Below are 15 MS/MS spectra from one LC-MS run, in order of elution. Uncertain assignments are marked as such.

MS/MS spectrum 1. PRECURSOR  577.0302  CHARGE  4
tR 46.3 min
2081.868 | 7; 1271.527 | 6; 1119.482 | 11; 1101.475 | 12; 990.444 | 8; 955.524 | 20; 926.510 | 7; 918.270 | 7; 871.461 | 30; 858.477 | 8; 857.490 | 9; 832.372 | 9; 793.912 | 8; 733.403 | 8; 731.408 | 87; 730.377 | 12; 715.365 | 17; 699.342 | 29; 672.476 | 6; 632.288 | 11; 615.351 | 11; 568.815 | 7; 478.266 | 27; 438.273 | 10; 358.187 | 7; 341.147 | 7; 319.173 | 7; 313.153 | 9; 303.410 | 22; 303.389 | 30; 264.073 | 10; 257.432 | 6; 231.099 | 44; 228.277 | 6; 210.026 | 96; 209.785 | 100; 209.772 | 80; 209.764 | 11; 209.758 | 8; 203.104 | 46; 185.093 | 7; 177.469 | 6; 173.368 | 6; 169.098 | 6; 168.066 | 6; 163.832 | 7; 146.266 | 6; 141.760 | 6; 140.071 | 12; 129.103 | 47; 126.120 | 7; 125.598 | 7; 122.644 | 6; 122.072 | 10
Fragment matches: 615.351: y5 | 730.377: y6 | 858.477: y7 | 955.524: y8 | 478.266: y8²⁺ | 793.912: y14²⁺ | 231.099: b2 | 129.103: y1-H2O | 203.104: a2
Ranked matches:
1. TEESAAESVDSKDPKDKPNEK picked at isotope +1 (probable)
Mods: none
Calculated monoisotopic mass: 2303.0765 Da
Source protein: LP03547p (Srlp, Q9VG69)
Location: 358-378
Precursor neutral mass: 2304.092 Da (M+1 peak)

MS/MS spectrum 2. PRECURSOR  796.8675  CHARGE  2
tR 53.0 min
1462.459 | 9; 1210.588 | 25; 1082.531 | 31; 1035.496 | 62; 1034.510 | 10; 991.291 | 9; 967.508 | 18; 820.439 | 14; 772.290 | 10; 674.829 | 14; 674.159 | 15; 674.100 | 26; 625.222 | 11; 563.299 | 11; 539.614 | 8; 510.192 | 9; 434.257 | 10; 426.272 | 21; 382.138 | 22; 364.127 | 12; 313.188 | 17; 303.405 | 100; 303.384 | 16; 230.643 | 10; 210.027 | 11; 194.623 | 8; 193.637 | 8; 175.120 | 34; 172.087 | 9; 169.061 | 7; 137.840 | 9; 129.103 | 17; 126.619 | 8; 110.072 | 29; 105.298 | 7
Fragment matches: 175.120: y1 | 434.257: y3 | 563.299: y4 | 820.439: y6 | 967.508: y7 | 1082.531: y8 | 1210.588: y9 | 382.138: b3 | 510.192: b4 | 625.222: b5 | 772.290: b6 | 364.127: b3-H2O | 110.072: immonium H
Ranked matches:
1. DEHQDFKEEMKR picked at isotope +1 (confident)
Mods: none
Calculated monoisotopic mass: 1590.7097 Da
Source protein: Small ribosomal subunit protein mS33 (mRpS33, Q9VEV5)
Location: 81-92
Precursor neutral mass: 1591.720 Da (M+1 peak)

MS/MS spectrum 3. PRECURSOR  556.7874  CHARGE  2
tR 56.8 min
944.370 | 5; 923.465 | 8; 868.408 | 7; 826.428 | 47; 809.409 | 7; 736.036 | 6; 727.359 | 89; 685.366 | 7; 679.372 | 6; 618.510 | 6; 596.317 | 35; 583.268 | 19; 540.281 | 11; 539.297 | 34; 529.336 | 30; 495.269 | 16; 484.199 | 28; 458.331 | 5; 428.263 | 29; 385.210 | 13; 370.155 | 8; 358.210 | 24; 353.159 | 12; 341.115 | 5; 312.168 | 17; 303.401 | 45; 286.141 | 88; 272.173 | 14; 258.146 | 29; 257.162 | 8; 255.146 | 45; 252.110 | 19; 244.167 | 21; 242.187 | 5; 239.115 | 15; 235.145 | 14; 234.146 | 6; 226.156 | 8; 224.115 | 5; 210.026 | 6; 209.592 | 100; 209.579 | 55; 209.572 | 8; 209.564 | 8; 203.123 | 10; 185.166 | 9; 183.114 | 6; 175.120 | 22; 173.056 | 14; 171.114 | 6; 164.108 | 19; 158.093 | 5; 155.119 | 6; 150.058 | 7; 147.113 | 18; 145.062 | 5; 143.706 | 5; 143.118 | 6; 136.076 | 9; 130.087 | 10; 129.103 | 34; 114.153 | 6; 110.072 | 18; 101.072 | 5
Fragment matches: 147.113: y1 | 244.167: y2 | 358.210: y3 | 495.269: y4 | 596.317: y5 | 727.359: y6 | 826.428: y7 | 173.056: b2 | 286.141: b3 | 385.210: b4 | 868.408: b8 | 129.103: y1-H2O | 130.087: y1-NH3 | 226.156: y2-H2O | 145.062: a2 | 258.146: a3 | 353.159: internal THN | 370.155: internal MTH | 484.199: internal MTHN | 110.072: immonium H
Ranked matches:
1. DGLVMTHNPK picked at isotope +1 (confident)
Mods: none
Calculated monoisotopic mass: 1110.5492 Da
Source protein: Probable cytochrome P450 12a5, mitochondrial (Cyp12a5, Q9VE01)
Location: 98-107
Precursor neutral mass: 1111.560 Da (M+1 peak)

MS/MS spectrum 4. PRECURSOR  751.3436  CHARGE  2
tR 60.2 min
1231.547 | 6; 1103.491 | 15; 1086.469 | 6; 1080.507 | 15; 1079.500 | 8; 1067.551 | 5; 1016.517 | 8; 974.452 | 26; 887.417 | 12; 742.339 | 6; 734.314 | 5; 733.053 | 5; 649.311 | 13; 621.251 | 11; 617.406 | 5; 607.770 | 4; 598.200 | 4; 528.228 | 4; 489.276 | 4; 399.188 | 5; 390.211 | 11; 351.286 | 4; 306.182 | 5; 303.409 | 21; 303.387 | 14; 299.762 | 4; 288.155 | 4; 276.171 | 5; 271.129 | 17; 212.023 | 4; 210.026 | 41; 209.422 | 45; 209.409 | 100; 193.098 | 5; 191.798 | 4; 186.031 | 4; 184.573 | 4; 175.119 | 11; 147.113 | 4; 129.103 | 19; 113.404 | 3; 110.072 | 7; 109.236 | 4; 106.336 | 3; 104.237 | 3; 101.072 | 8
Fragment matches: 175.119: y1 | 390.211: y3 | 489.276: y4 | 649.311: y5 | 887.417: y7 | 974.452: y8 | 1103.491: y9 | 1231.547: y10 | 271.129: b2 | 399.188: b3 | 528.228: b4 | 1086.469: y9-NH3 | 607.770: y10-NH3²⁺ | 734.314: b6-H2O | 742.339: prec-H2O²⁺ | 101.072: immonium Q | 110.072: immonium H
Ranked matches:
1. [+27.9949]-ELQESHTC[+57.0215]VTNR (probable)
Mods: formylation on the N-terminus and carbamidomethylation on C8
Calculated monoisotopic mass: 1500.6627 Da
Precursor neutral mass: 1500.673 Da

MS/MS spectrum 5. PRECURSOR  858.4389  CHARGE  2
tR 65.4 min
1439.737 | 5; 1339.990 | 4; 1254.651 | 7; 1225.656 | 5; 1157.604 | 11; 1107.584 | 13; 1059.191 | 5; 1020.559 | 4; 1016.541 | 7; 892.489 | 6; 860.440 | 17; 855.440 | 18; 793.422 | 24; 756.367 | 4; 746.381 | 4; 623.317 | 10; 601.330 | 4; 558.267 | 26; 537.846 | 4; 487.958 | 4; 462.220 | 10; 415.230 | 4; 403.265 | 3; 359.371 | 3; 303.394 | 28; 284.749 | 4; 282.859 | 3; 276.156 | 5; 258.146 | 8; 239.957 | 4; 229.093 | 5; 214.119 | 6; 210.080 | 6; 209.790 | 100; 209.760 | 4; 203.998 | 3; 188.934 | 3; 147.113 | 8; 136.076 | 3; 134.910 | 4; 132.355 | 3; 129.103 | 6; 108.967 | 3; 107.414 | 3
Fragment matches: 147.113: y1 | 276.156: y2 | 462.220: y4 | 860.440: y8 | 1157.604: y11 | 558.267: b5 | 756.367: b7 | 855.440: b8 | 1439.737: b14 | 129.103: y1-H2O | 258.146: y2-H2O
Ranked matches:
1. RASQDPTVPSTIGEEK picked at isotope +1 (probable)
Mods: none
Calculated monoisotopic mass: 1713.8533 Da
Precursor neutral mass: 1714.863 Da (M+1 peak)

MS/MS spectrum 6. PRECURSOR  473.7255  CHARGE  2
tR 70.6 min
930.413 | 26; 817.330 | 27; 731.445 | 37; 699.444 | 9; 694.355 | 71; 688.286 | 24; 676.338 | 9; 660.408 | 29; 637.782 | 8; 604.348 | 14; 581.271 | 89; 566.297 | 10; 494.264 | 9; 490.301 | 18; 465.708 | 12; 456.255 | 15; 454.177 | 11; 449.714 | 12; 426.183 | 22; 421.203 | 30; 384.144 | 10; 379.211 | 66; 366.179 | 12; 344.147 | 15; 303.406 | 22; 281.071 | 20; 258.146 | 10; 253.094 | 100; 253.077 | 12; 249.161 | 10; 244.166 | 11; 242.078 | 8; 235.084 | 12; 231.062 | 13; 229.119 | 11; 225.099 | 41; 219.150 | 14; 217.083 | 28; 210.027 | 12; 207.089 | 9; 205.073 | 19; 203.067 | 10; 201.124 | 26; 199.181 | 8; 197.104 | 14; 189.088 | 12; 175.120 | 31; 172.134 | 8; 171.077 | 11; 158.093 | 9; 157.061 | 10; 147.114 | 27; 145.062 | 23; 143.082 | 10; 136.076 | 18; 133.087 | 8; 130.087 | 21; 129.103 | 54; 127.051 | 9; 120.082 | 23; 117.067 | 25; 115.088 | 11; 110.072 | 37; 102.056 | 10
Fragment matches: 175.120: y1 | 379.211: y3 | 581.271: y5 | 694.355: y6 | 253.094: b2 | 366.179: b3 | 158.093: y1-NH3 | 235.084: b2-H2O | 225.099: a2 | 110.072: immonium H | 120.082: immonium F
Ranked matches:
1. [+27.9949]-SHLSDFGR (likely)
2. S[+27.9949]HLSDFGR (unlikely)
Source protein: NADH dehydrogenase [ubiquinone] iron-sulfur protein 3, mitochondrial (ND-30, Q9VZU4)
Location: 58-65
Precursor neutral mass: 945.436 Da

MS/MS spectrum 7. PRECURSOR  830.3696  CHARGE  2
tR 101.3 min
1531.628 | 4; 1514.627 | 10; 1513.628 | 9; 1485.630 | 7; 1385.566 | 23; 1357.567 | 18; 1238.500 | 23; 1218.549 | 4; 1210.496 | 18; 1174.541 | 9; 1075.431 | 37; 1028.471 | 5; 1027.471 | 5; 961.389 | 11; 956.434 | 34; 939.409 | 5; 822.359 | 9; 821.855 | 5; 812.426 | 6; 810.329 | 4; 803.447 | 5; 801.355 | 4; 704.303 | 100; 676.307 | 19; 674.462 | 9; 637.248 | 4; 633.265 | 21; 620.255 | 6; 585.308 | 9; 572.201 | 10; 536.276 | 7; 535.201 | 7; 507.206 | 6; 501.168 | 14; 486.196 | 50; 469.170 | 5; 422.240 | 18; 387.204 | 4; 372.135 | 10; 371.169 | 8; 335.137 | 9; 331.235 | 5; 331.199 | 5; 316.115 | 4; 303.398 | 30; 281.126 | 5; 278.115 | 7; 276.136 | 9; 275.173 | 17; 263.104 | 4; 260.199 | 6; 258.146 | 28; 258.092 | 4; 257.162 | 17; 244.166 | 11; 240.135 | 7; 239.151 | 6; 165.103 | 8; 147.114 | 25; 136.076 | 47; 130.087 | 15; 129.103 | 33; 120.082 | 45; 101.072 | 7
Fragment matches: 147.114: y1 | 275.173: y2 | 422.240: y3 | 585.308: y4 | 956.434: y7 | 1027.471: y8 | 1174.541: y9 | 371.169: b3 | 486.196: b4 | 633.265: b5 | 704.303: b6 | 801.355: b7 | 961.389: b8 | 1075.431: b9 | 1238.500: b10 | 1385.566: b11 | 1513.628: b12 | 129.103: y1-H2O | 130.087: y1-NH3 | 257.162: y2-H2O | 258.146: y2-NH3 | 939.409: y7-NH3 | 469.170: b4-NH3 | 676.307: a6 | 1210.496: a10 | 1357.567: a11 | 1485.630: a12 | 821.855: prec-NH3²⁺ | 258.092: internal PC[+57.0215] | 263.104: internal DF | 276.136: internal FQ | 278.115: internal NY | 372.135: internal PC[+57.0215]N | 535.201: internal PC[+57.0215]NY | 810.329: internal PC[+57.0215]NYFQ | 101.072: immonium Q | 120.082: immonium F | 136.076: immonium Y | 822.359: prec-NH3²⁺ isotope | 1028.471: y8 isotope | 1514.627: b12 isotope
Ranked matches:
1. [+27.9949]-RGEDFAPC[+57.0215]NYFQK (probable)
Mods: formylation on the N-terminus and carbamidomethylation on C8
Calculated monoisotopic mass: 1658.7147 Da
Precursor neutral mass: 1658.725 Da

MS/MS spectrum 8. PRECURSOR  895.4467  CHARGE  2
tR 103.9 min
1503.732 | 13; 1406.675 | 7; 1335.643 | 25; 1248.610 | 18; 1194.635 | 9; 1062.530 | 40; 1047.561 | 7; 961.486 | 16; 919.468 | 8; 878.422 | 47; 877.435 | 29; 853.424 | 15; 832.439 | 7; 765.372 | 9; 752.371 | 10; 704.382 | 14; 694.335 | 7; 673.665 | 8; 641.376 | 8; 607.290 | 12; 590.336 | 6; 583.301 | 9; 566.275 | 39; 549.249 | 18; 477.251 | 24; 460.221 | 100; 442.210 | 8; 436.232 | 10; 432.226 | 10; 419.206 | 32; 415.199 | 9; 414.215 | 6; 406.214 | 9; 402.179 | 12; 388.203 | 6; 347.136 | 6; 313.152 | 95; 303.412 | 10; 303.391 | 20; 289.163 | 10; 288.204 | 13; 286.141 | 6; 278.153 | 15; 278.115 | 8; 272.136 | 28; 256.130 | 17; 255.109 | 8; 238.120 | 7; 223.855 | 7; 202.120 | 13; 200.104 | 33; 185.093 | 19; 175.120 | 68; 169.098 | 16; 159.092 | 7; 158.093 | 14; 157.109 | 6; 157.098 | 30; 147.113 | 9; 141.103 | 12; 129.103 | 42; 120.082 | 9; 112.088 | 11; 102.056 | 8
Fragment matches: 147.113: y1 | 278.153: y2 | 406.214: y3 | 477.251: y4 | 590.336: y5 | 704.382: y6 | 832.439: y7 | 961.486: y8 | 1062.530: y9 | 1248.610: y10 | 1335.643: y11 | 1406.675: y12 | 1503.732: y13 | 752.371: y13²⁺ | 157.098: b2 | 286.141: b3 | 388.203: y3-H2O | 460.221: y4-NH3 | 129.103: a2 | 238.120: internal PAS-H2O | 256.130: internal PAS | 442.210: internal PASW | 102.056: immonium E | 159.092: immonium W
Ranked matches:
1. GVEPASWTEQNIAQMK picked at isotope +1 (probable)
Mods: none
Calculated monoisotopic mass: 1787.8512 Da
Source protein: leucine--tRNA ligase (LeuRS-m, Q9VZ82)
Location: 123-138
Precursor neutral mass: 1788.879 Da (M+1 peak)

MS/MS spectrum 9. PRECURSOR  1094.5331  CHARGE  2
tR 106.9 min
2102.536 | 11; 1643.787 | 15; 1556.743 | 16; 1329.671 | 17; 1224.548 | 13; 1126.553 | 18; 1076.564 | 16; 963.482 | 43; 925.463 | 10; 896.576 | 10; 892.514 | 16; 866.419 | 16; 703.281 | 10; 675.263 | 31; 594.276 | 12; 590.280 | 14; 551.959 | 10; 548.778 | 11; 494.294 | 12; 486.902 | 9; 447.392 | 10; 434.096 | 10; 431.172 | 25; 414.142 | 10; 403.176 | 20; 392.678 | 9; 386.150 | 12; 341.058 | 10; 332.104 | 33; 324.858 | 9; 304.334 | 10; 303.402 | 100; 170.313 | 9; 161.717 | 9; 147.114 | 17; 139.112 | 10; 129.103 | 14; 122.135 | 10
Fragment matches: 147.114: y1 | 590.280: y5 | 866.419: y7 | 963.482: y8 | 1076.564: y9 | 1556.743: y13 | 1643.787: y14 | 332.104: b3 | 431.172: b4 | 1224.548: b11 | 129.103: y1-H2O | 414.142: b4-NH3 | 403.176: a4 | 594.276: internal PMHDI
Ranked matches:
1. C[+57.0215]GNVISPMHDIPLYANEEK picked at isotope +1 (probable)
Mods: carbamidomethylation on C1
Calculated monoisotopic mass: 2186.0136 Da
Precursor neutral mass: 2187.052 Da (M+1 peak)

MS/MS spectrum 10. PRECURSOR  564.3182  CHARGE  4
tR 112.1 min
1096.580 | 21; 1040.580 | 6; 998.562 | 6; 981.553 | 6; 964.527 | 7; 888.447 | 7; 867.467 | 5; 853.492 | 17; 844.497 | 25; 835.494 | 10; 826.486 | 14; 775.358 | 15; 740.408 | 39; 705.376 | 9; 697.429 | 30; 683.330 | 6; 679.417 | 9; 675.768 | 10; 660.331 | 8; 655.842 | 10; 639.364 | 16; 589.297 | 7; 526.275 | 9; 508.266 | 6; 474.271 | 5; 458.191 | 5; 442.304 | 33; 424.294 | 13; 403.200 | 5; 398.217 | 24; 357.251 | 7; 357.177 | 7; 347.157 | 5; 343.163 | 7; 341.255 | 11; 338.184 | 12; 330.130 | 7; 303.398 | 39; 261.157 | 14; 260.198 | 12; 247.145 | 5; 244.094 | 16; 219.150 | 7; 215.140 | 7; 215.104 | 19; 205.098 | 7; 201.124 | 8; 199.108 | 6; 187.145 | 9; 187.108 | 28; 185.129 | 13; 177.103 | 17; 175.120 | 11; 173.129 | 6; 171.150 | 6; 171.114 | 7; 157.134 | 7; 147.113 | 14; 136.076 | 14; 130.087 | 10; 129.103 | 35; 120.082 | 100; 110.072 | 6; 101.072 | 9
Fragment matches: 147.113: y1 | 261.157: y2 | 398.217: y3 | 526.275: y4 | 639.364: y5 | 740.408: y6 | 853.492: y7 | 981.553: y8 | 1096.580: y9 | 655.842: y11²⁺ | 705.376: y12²⁺ | 341.255: b3 | 442.304: b4 | 697.429: b7 | 844.497: b8 | 129.103: y1-H2O | 130.087: y1-NH3 | 508.266: y4-H2O | 964.527: y8-NH3 | 424.294: b4-H2O | 679.417: b7-H2O | 826.486: b8-H2O | 1040.580: b10-H2O | 171.114: internal TP-CO | 173.129: internal VT-CO | 177.103: internal GF-CO | 187.108: internal VD-CO | 187.145: internal LT-CO | 199.108: internal TP | 201.124: internal VT | 205.098: internal GF | 215.104: internal VD | 215.140: internal LT | 219.150: internal FV-CO | 244.094: internal DQ | 247.145: internal FV | 330.130: internal DVD | 343.163: internal VDQ | 357.177: internal DQL | 403.200: internal PTGF | 458.191: internal DVDQ | 101.072: immonium Q | 110.072: immonium H | 120.082: immonium F
Ranked matches:
1. KLVTPTGFVDVDQLTLQHNK picked at isotope +1 (confident)
Mods: none
Calculated monoisotopic mass: 2252.2165 Da
Source protein: Sulfide:quinone oxidoreductase, mitochondrial (Sqor, Q9VZF6)
Location: 311-330
Precursor neutral mass: 2253.244 Da (M+1 peak)

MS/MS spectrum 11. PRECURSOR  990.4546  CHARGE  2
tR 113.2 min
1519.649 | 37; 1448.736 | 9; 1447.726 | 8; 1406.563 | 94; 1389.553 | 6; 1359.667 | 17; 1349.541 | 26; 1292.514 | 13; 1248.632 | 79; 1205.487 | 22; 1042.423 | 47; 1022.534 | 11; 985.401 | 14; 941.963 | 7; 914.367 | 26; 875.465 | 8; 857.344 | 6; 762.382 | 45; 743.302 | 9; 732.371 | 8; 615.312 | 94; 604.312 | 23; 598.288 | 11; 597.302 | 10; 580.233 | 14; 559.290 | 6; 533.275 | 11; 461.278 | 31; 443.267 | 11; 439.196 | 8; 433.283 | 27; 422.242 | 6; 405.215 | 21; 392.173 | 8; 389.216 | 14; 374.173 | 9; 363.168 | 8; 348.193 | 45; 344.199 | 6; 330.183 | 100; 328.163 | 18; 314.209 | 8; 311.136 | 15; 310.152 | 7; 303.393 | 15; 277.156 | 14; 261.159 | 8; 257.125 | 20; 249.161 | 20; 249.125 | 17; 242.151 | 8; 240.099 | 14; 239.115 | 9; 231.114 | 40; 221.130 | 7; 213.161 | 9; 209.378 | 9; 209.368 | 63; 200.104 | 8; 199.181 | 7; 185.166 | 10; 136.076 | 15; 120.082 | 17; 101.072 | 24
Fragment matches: 392.173: y3 | 580.233: y5 | 743.302: y6 | 857.344: y7 | 914.367: y8 | 985.401: y9 | 1042.423: y10 | 1205.487: y11 | 1292.514: y12 | 1349.541: y13 | 1406.563: y14 | 1519.649: y15 | 249.125: b2 | 348.193: b3 | 461.278: b4 | 231.114: b2-H2O | 330.183: b3-H2O | 443.267: b4-H2O | 221.130: a2 | 433.283: a4 | 185.166: internal VI-CO | 213.161: internal VI | 314.209: internal TVI | 120.082: immonium F | 136.076: immonium Y
Ranked matches:
1. FTVIIGGSYGAGNYGMC[+57.0215]GR (probable)
Mods: carbamidomethylation on C17
Calculated monoisotopic mass: 1978.9030 Da
Source protein: Probable methylcrotonoyl-CoA carboxylase beta chain, mitochondrial (Mccc2, Q9V9A7)
Location: 452-470
Precursor neutral mass: 1978.895 Da

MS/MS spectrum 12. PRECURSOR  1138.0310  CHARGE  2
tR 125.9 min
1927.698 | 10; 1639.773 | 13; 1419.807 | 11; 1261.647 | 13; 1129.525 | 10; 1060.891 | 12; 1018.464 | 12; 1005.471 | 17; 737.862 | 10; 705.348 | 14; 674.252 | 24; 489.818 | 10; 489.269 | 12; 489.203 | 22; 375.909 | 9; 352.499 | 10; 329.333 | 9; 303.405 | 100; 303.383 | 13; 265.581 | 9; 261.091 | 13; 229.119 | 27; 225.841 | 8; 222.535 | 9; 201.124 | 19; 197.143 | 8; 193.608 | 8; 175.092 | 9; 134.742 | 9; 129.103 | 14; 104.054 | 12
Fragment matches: 489.269: y4 | 705.348: y6 | 1005.471: y8 | 1261.647: y10 | 229.119: b2 | 489.203: b4 | 129.103: y1-H2O | 201.124: a2 | 104.054: immonium M
Ranked matches:
1. DLMEFFDDKKNWSENEVK picked at isotope +1 (probable)
Mods: none
Calculated monoisotopic mass: 2273.0310 Da
Source protein: Large ribosomal subunit protein uL29m (mRpL47, Q8T3V6)
Location: 58-75
Precursor neutral mass: 2274.047 Da (M+1 peak)

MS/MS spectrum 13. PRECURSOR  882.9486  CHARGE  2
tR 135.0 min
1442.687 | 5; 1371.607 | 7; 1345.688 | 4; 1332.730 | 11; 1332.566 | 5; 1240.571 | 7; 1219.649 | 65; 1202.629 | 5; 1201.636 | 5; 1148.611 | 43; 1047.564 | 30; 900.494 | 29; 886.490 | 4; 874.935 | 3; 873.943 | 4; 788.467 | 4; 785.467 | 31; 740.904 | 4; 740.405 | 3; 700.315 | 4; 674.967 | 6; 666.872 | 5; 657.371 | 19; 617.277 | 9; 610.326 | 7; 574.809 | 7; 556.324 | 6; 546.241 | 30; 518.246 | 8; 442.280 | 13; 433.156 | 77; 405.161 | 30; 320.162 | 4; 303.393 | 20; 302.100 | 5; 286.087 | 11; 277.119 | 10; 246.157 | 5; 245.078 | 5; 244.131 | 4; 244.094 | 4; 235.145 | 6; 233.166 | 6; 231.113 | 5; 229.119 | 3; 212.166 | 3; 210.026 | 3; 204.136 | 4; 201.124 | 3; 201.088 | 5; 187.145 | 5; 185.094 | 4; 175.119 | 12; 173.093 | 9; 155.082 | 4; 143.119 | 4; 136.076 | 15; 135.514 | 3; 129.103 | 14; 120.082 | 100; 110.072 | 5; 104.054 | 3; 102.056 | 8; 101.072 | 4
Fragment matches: 175.119: y1 | 246.157: y2 | 442.280: y4 | 556.324: y5 | 657.371: y6 | 785.467: y7 | 900.494: y8 | 1047.564: y9 | 1148.611: y10 | 574.809: y10²⁺ | 1219.649: y11 | 610.326: y11²⁺ | 1332.730: y12 | 666.872: y12²⁺ | 740.405: y13²⁺ | 286.087: b3 | 433.156: b4 | 546.241: b5 | 617.277: b6 | 1201.636: y11-H2O | 1202.629: y11-NH3 | 700.315: b7-H2O | 405.161: a4 | 518.246: a5 | 873.943: prec-H2O²⁺ | 155.082: internal AT-H2O | 173.093: internal AT | 244.131: internal DK | 320.162: internal ATF | 120.082: immonium F | 740.904: y13²⁺ isotope
Ranked matches:
1. C[+39.9949]AAFIATFDKTNPVAR (likely)
Precursor neutral mass: 1763.883 Da

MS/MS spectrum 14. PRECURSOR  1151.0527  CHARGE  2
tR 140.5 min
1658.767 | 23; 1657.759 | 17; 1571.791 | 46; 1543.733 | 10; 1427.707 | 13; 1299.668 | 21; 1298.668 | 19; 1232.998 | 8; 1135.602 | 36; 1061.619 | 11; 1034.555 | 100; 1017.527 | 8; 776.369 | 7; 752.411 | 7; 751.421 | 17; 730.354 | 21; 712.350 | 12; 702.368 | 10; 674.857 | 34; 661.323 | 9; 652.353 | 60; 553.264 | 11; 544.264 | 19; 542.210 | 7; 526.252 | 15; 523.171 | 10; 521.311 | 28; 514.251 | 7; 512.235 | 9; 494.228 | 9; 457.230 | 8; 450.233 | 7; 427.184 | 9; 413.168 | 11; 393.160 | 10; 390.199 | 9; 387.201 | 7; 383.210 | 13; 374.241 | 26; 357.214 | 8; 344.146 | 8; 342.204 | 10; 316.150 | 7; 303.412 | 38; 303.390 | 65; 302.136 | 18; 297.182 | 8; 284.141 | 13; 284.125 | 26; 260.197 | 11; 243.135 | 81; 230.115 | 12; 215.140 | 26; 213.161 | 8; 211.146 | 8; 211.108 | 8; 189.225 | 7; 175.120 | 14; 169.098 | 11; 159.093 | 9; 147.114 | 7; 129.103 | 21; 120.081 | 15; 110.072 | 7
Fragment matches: 147.114: y1 | 260.197: y2 | 374.241: y3 | 521.311: y4 | 652.353: y5 | 751.421: y6 | 1034.555: y8 | 1135.602: y9 | 1298.668: y10 | 1427.707: y11 | 1657.759: y13 | 243.135: b2 | 342.204: b3 | 457.230: b4 | 544.264: b5 | 129.103: y1-H2O | 357.214: y3-NH3 | 1017.527: y8-NH3 | 526.252: b5-H2O | 215.140: a2 | 284.125: internal VDS-H2O | 284.141: internal PW | 302.136: internal VDS | 344.146: internal EVD | 383.210: internal PWV | 393.160: internal MFN | 514.251: internal PWVM | 523.171: internal DDEY | 661.323: internal PWVMF | 120.081: immonium F | 159.093: immonium W | 1299.668: y10 isotope | 1658.767: y13 isotope
Ranked matches:
1. IEVDSVDDEYTPWVMFNLK picked at isotope +1 (confident)
Mods: none
Calculated monoisotopic mass: 2299.0719 Da
Source protein: GH14121p (Dmel\CG8043, Q9VHN4)
Location: 131-149
Precursor neutral mass: 2300.091 Da (M+1 peak)

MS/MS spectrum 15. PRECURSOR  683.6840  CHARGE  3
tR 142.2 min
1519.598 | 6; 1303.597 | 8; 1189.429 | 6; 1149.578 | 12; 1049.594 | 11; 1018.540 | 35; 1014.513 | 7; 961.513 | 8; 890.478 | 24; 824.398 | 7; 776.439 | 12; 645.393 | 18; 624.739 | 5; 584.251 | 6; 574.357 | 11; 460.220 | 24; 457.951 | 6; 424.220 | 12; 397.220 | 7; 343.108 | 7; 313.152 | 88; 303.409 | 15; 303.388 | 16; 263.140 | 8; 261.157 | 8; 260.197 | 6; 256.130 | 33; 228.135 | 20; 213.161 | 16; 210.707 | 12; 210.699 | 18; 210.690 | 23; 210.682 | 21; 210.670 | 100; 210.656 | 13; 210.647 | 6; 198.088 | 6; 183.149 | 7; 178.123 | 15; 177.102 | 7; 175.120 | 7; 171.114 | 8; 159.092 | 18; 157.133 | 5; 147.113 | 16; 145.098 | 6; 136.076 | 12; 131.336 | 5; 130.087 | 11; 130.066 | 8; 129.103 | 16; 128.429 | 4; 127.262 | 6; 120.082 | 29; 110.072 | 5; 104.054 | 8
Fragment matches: 147.113: y1 | 260.197: y2 | 574.357: y5 | 645.393: y6 | 776.439: y7 | 890.478: y8 | 961.513: y9 | 1018.540: y10 | 1149.578: y11 | 256.130: b2 | 313.152: b3 | 460.220: b4 | 129.103: y1-H2O | 130.087: y1-NH3 | 228.135: a2 | 171.114: internal IG | 104.054: immonium M | 120.082: immonium F
Ranked matches:
1. [+27.9949]-NIGFVGLGNMGANMASNLIK (probable)
Mods: formylation on the N-terminus
Calculated monoisotopic mass: 2048.0183 Da
Precursor neutral mass: 2048.030 Da

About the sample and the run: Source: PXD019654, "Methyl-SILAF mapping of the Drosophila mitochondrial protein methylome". The material is from Drosophila melanogaster. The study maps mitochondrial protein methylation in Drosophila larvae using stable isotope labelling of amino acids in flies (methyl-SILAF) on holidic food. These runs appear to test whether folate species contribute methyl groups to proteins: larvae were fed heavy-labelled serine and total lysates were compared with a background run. The proteins were cleaved with trypsin. Peptides were fragmented with HCD.